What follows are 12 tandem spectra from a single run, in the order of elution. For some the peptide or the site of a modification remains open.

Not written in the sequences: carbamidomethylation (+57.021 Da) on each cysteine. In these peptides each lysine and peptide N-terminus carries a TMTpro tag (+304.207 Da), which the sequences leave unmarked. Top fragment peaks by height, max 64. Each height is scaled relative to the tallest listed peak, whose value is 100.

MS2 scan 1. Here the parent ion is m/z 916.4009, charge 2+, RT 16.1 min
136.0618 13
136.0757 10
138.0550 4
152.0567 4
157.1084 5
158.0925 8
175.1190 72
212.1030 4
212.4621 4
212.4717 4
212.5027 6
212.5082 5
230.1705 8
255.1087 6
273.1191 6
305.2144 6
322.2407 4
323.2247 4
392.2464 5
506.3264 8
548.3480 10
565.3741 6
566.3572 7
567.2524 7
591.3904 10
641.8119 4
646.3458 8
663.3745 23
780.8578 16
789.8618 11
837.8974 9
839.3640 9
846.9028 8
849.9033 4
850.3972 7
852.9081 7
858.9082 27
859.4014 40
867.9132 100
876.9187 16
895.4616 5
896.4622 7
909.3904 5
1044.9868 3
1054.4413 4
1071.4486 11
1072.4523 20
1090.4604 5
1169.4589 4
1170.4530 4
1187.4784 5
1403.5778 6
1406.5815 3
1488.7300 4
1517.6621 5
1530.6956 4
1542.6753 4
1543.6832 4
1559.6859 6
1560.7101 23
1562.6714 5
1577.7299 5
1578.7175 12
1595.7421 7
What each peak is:
136.0757	imm. Y
157.1084	y1-H2O
158.0925	y1-NH3
175.1190	y1
273.1191	y2-NH3
305.2144	cleaved tag
392.2464	b1
548.3480	b2
567.2524	y5
646.3458	b3-NH3
663.3745	b3
839.3640	y8
895.4616	b5-H3PO4
1071.4486	y10-H3PO4
Peptide: SRDYS[Phospho]GSQGGYDR
Match confidence: very high
Runners-up: -
Calculated monoisotopic mass: 1830.7859 Da | Cleavages seen: 6 of 12 | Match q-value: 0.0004

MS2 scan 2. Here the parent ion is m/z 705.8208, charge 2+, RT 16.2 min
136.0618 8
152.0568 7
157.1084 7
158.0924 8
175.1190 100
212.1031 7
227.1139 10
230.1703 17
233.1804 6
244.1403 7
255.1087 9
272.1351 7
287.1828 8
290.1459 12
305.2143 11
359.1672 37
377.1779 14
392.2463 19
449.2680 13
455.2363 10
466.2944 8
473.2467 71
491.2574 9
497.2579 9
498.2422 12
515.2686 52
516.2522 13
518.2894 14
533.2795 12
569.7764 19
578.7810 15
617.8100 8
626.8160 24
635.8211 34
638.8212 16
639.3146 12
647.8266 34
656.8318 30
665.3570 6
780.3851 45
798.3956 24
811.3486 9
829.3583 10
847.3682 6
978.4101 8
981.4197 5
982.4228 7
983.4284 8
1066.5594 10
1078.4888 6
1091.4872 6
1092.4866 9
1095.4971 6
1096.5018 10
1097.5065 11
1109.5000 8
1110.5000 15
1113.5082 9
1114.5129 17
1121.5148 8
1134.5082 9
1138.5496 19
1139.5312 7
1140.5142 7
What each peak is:
157.1084	y1-H2O
158.0924	y1-NH3
175.1190	y1
272.1351	y2-H2O
290.1459	y2
305.2143	cleaved tag
392.2463	b1
449.2680	b2
515.2686	y4-H3PO4
518.2894	b3-H2O
569.7764	b8-H3PO4++
656.8318	parent-H3PO4++
665.3570	b4-H2O
780.3851	b5-H2O
798.3956	b5
1138.5496	b8-H3PO4
Peptide: SGSFDS[Phospho]RDR
Match confidence: moderate
Runners-up: SGS[Phospho]FDSRDR [very low]
The fragments leave the site open.

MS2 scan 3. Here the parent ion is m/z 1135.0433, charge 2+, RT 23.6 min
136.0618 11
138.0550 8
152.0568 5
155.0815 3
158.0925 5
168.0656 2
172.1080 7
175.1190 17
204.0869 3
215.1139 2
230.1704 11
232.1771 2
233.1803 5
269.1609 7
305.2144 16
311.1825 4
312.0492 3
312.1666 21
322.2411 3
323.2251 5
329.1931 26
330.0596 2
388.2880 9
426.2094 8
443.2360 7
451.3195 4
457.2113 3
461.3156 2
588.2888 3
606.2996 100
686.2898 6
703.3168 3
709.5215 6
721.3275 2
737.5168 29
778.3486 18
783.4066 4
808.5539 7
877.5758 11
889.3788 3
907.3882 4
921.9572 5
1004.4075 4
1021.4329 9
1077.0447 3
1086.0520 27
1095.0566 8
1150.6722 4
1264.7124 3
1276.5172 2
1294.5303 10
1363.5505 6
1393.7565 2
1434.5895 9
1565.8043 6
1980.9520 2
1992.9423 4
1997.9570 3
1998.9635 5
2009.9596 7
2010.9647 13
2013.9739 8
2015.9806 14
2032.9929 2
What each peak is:
155.0815	internal-PG
158.0925	y1-NH3
175.1190	y1
215.1139	y2-NH3
305.2144	cleaved tag
311.1825	y3-H2O
312.1666	y3-NH3
329.1931	y3
426.2094	y4-NH3
443.2360	y4
606.2996	y5
703.3168	y6-H2O
709.5215	a1
721.3275	y6
737.5168	b1
778.3486	y7
783.4066	b10-H3PO4++
808.5539	b2
877.5758	b3-H3PO4
889.3788	y8-H2O
907.3882	y8
921.9572	b12-H3PO4++
1004.4075	y9-NH3
1021.4329	y9
1086.0520	parent-H3PO4++
1150.6722	b6-H3PO4
1264.7124	b7-H3PO4
1276.5172	y12-H2O
1294.5303	y12
1363.5505	y13-H3PO4
1393.7565	b8-H3PO4
1434.5895	y14-H3PO4
1565.8043	b10-H3PO4
Peptide: KAS[Phospho]GSENEGDYNPGR
Match confidence: high
Runners-up: -
Calculated monoisotopic mass: 2268.0669 Da | Cleavages seen: 11 of 14 | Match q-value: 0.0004

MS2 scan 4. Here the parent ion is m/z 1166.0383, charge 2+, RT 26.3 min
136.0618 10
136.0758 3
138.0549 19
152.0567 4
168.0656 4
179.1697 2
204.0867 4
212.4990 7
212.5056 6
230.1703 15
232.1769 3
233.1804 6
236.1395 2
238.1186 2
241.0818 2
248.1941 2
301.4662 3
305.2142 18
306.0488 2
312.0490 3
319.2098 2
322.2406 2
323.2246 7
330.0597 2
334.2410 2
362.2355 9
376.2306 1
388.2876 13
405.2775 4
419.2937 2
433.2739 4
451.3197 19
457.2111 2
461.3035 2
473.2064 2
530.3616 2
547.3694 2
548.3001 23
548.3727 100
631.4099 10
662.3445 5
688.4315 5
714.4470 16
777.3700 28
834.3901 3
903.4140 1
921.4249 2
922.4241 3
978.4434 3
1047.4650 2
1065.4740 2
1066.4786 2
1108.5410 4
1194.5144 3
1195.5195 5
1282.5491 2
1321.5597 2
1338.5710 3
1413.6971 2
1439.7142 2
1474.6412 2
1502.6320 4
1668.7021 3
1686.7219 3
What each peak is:
136.0758	imm. Y
305.2142	cleaved tag
334.2410	a1
362.2355	b1
405.2775	a2
433.2739	b2
451.3197	y1
530.3616	y2-H2O
548.3001	b3
548.3727	y2
631.4099	y3-H3PO4
662.3445	b4
777.3700	b5
834.3901	b6
903.4140	b7-H2O
921.4249	b7
978.4434	b8
1047.4650	b9-H2O
1065.4740	b9
1066.4786	b9 M+1
1194.5144	b10
1338.5710	b12
Peptide: GADNDGSGSESGYTT[Phospho]PK
Match confidence: high
Runners-up: -
Calculated monoisotopic mass: 2330.0561 Da | Cleavages seen: 13 of 16

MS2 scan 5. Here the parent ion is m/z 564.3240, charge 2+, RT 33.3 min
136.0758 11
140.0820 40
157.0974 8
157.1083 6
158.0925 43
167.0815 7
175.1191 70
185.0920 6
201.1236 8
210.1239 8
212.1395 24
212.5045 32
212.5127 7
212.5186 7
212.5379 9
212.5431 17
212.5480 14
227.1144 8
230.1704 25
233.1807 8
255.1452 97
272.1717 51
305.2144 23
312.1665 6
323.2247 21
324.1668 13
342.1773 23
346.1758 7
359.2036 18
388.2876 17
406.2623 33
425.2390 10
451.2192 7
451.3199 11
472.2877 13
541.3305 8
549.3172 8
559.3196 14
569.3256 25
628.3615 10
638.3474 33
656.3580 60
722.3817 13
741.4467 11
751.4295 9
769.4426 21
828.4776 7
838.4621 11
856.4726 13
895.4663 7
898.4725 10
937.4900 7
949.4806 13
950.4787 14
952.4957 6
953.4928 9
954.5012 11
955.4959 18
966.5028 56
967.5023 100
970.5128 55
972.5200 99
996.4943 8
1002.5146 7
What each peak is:
136.0758	imm. Y
157.0974	internal-SP-CO
157.1083	y1-H2O
158.0925	y1-NH3
167.0815	internal-SP-H2O
175.1191	y1
185.0920	internal-SP
201.1236	internal-SL
255.1452	y2-NH3
272.1717	y2
305.2144	cleaved tag
342.1773	y3-NH3
359.2036	y3
406.2623	b1
451.2192	internal-YSLS
472.2877	y4
541.3305	a2
559.3196	y5
569.3256	b2
628.3615	a3
638.3474	b3-H2O
656.3580	b3
722.3817	y6
741.4467	a4
751.4295	b4-H2O
769.4426	b4
828.4776	a5
838.4621	b5-H2O
856.4726	b5
Peptide: TYSLSPR
Match confidence: very high
Runners-up: -
Calculated monoisotopic mass: 1126.6307 Da | Cleavages seen: 6 of 6 | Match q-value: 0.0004

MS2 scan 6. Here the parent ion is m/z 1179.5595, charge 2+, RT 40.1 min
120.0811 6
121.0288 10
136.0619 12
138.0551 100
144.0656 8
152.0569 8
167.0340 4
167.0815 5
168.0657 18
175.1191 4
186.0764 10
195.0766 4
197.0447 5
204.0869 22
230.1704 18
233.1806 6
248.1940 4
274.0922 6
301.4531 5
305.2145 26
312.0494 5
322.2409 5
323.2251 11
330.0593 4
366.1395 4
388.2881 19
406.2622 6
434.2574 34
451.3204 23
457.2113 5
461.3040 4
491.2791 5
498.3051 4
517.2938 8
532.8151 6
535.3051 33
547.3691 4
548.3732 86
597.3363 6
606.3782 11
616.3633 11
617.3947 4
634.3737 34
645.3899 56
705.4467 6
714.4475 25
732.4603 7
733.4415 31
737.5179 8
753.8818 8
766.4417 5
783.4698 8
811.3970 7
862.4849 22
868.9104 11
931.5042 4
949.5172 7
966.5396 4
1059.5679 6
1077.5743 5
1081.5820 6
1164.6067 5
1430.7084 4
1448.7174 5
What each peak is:
305.2145	cleaved tag
406.2622	a1
434.2574	b1
451.3204	y1
517.2938	b2-H2O
535.3051	b2
548.3732	y2
606.3782	a3
616.3633	b3-H2O
617.3947	y3-H3PO4
634.3737	b3
705.4467	a4
714.4475	y4-H3PO4
733.4415	b4
862.4849	b5
931.5042	b6-H2O
949.5172	b6
1059.5679	b7-H2O
1077.5743	b7
1164.6067	b8
1448.7174	b11-H3PO4
Peptide: ETVVESQSSQS[Phospho]PS[Phospho]PK
Match confidence: moderate
Runners-up: ETVVESQSS[Phospho]QSPS[Phospho]PK [very low]
The fragments leave the site open.

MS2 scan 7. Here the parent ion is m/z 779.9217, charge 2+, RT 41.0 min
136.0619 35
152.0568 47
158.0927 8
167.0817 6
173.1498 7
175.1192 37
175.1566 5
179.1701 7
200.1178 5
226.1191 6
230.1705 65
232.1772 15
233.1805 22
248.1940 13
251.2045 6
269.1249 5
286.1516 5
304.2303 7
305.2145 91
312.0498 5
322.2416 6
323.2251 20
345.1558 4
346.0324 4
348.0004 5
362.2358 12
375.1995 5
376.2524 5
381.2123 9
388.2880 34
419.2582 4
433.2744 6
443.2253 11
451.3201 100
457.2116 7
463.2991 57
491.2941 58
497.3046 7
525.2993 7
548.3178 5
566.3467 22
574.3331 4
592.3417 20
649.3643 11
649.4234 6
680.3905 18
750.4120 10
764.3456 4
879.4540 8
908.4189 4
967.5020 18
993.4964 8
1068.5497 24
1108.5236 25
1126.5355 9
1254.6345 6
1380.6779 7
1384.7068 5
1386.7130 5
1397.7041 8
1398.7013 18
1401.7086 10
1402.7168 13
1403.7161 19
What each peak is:
305.2145	cleaved tag
451.3201	y1
463.2991	a1
491.2941	b1
566.3467	y2
574.3331	b2-H2O
592.3417	b2
649.3643	b3
680.3905	y3
879.4540	b5
967.5020	y6
993.4964	b6
1068.5497	y7
1108.5236	b7
Peptide: WTGETNDK
Match confidence: very high
Runners-up: -
Calculated monoisotopic mass: 1557.8284 Da | Cleavages seen: 6 of 7 | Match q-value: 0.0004

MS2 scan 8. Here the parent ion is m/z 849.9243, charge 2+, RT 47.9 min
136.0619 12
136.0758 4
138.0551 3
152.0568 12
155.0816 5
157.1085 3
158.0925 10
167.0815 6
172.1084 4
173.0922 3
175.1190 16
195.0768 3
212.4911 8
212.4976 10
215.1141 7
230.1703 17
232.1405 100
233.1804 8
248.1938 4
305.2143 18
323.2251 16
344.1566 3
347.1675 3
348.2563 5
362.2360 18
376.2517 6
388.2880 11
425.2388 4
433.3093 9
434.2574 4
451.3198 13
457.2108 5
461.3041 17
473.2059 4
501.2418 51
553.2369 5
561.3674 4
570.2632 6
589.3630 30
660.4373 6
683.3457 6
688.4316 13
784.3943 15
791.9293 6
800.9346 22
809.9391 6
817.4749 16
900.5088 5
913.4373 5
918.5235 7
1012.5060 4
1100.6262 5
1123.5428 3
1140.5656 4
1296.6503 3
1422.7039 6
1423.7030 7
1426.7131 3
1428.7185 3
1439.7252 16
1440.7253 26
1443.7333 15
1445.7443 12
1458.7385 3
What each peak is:
155.0816	internal-PG
157.1085	y1-H2O
158.0925	y1-NH3
175.1190	y1
215.1141	y2-NH3
232.1405	y2
305.2143	cleaved tag
347.1675	y3
362.2360	b1
433.3093	a2
461.3041	b2
501.2418	y5
561.3674	a3
570.2632	y6-H3PO4
589.3630	b3
660.4373	a4
683.3457	y7-H3PO4
688.4316	b4
784.3943	y8-H3PO4
800.9346	parent-H3PO4++
817.4749	b5
900.5088	b6-H2O
913.4373	y9-H3PO4
918.5235	b6
1012.5060	y10-H3PO4
1100.6262	b8-H3PO4
1140.5656	y11-H3PO4
Peptide: GVQVETIS[Phospho]PGDGR
Match confidence: very high
Runners-up: -
Calculated monoisotopic mass: 1697.8310 Da | Cleavages seen: 10 of 12 | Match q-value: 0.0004

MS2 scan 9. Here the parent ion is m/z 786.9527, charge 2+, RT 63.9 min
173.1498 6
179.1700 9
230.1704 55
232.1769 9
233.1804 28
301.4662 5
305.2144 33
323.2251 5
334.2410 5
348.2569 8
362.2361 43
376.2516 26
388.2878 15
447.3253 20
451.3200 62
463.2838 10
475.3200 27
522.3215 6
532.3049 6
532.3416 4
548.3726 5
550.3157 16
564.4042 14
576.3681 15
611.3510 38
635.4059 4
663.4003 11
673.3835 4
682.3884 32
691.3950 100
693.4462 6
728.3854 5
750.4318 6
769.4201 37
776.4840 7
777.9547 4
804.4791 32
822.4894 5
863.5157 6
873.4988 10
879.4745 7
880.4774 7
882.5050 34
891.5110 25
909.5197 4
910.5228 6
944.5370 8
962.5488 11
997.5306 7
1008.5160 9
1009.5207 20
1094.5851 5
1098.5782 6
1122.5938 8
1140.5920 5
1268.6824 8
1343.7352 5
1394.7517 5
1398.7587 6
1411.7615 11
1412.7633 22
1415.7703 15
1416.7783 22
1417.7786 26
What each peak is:
305.2144	cleaved tag
334.2410	a1
362.2361	b1
447.3253	a2
451.3200	y1
475.3200	b2
548.3726	a3
576.3681	b3
611.3510	y2
673.3835	b4-H2O
682.3884	y3
691.3950	b4
769.4201	y4
776.4840	a5
804.4791	b5
863.5157	a6
873.4988	b6-H2O
882.5050	y5
891.5110	b6
944.5370	b7-H2O
962.5488	b7
997.5306	y6
1098.5782	y7
Peptide: GLTDLSACK
Match confidence: very high
Runners-up: -
Calculated monoisotopic mass: 1571.8838 Da | Cleavages seen: 8 of 8 | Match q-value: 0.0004
Apparently also in the isolation window: ASSLSEELK (2+), giving b2 463.2838, b3 550.3157, y2 564.4042, b4 663.4003, y3 693.4462, b5 750.4318, y4 822.4894, b6 879.4745, y5 909.5197, b7 1008.5160

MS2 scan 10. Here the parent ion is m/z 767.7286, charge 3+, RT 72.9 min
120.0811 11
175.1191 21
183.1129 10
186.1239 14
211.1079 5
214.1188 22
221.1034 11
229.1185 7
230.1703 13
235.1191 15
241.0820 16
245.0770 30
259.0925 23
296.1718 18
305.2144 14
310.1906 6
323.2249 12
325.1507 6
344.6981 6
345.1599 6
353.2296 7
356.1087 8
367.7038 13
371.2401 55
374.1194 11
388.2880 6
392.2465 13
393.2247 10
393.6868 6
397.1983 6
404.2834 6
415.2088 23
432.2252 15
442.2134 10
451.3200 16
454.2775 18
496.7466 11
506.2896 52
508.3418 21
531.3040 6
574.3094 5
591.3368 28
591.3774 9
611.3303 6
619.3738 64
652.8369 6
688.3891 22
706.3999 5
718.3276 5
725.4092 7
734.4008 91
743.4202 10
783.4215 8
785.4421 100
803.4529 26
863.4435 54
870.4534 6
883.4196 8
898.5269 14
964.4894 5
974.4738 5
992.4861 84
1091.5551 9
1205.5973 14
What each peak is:
120.0811	imm. F
305.2144	cleaved tag
404.2834	b1
451.3200	y1
508.3418	y2
783.4215	b4
870.4534	b5
Peptide: VTYDSFCSNGASSIGK
Match confidence: high
Runners-up: -
Calculated monoisotopic mass: 2300.1604 Da | Cleavages seen: 5 of 15 | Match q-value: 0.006

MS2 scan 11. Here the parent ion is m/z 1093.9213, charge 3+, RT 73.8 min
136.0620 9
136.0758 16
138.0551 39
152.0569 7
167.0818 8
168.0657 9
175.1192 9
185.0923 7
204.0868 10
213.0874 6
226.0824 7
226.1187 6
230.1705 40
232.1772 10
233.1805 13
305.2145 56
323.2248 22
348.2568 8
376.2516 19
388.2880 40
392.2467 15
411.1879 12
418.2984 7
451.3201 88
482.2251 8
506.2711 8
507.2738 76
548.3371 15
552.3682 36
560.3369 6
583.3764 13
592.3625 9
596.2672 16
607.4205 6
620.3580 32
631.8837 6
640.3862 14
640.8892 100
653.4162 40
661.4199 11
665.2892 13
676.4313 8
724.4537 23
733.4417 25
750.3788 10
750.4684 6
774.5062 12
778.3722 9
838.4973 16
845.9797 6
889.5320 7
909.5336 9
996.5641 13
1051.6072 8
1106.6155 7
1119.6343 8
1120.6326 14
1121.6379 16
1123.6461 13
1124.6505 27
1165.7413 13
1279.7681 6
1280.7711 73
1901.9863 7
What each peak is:
167.0818	internal-PS-H2O
185.0923	internal-PS
213.0874	internal-DP
305.2145	cleaved tag
392.2467	b1
411.1879	internal-PPSE
451.3201	y1
482.2251	internal-PPSEA
507.2738	b2
548.3371	internal-KD
552.3682	y2
583.3764	b5++
592.3625	a3
596.2672	internal-PPSEAN
620.3580	b3
631.8837	b6-H2O++
640.8892	b6++
653.4162	y3
661.4199	internal-LKD
724.4537	y4
733.4417	b4
774.5062	internal-DILK
838.4973	y5
845.9797	b10++
909.5336	y6
996.5641	y7
1106.6155	y8-H2O
1165.7413	b5
1280.7711	b6
1901.9863	y16-H3PO4
Peptide: SDILKDPPSEANS[Phospho]IQSANATTK
Match confidence: high
Runners-up: SDILKDPPS[Phospho]EANSIQSANATTK [very low]
The fragments leave the site open.
Calculated monoisotopic mass: 3278.7217 Da | Cleavages seen: 14 of 21 | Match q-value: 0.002

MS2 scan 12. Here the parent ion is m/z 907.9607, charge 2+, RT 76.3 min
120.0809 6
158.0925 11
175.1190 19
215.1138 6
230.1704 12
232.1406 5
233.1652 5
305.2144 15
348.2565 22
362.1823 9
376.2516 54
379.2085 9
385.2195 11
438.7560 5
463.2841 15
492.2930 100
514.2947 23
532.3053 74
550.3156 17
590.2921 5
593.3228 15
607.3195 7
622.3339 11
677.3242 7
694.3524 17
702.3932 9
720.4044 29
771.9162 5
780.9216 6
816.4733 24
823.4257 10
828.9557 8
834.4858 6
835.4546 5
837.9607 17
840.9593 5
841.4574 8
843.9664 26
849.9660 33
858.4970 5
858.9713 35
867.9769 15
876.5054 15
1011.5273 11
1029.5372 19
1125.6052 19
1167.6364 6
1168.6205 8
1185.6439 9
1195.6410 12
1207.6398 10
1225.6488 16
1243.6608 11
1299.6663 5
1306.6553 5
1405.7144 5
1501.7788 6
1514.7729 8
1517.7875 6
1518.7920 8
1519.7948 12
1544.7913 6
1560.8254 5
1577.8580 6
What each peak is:
120.0809	imm. F
158.0925	y1-NH3
175.1190	y1
215.1138	y2-NH3
232.1406	y2
305.2144	cleaved tag
348.2565	a1
362.1823	y3-NH3
376.2516	b1
379.2085	y3
385.2195	internal-DRI
438.7560	y7++
463.2841	b2
492.2930	y4
532.3053	b3-H3PO4
590.2921	y5-NH3
593.3228	y10++
607.3195	y5
694.3524	internal-PPDRID
702.3932	y6-H2O
720.4044	y6
771.9162	b12-H3PO4++
858.4970	y7-H2O
858.9713	parent-H3PO4++
876.5054	y7
1167.6364	y10-H2O
1168.6205	y10-NH3
1185.6439	y10
1225.6488	b9-H3PO4
Peptide: ASS[Phospho]PPDRIDIFGR
Match confidence: very high
Runners-up: -
Calculated monoisotopic mass: 1813.9049 Da | Cleavages seen: 10 of 12 | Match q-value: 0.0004

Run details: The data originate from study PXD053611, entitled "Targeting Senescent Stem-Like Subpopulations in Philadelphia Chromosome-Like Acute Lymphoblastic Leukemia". The sample is from Mus musculus. The study looks for mechanisms of therapeutic escape in CRLF2-rearranged Ph-like acute lymphoblastic leukemia patient-derived xenografts treated in vivo with the JAK inhibitor ruxolitinib. Leukemia cells harvested at five treatment timepoints from two xenograft models were combined in one TMT16 phosphoproteomics pool. The pool was fractionated, and each run is one fraction. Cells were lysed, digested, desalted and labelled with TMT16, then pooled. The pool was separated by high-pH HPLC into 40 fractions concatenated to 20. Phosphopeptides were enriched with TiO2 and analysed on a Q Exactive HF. Recorded for this sample: run type: fraction series; material: leukemia cells from xenograft; health: CRLF2-rearranged Ph-like B-cell acute lymphoblastic leukemia; treatment: ruxolitinib in vivo; extract: TiO2 phosphopeptide enrichment; mixed channels: ruxolitinib 0, 3, 7, 28, 56 days in two xenograft models; fraction: 16. Cleavage enzyme: trypsin. Run on Q Exactive HF, fragmented with HCD.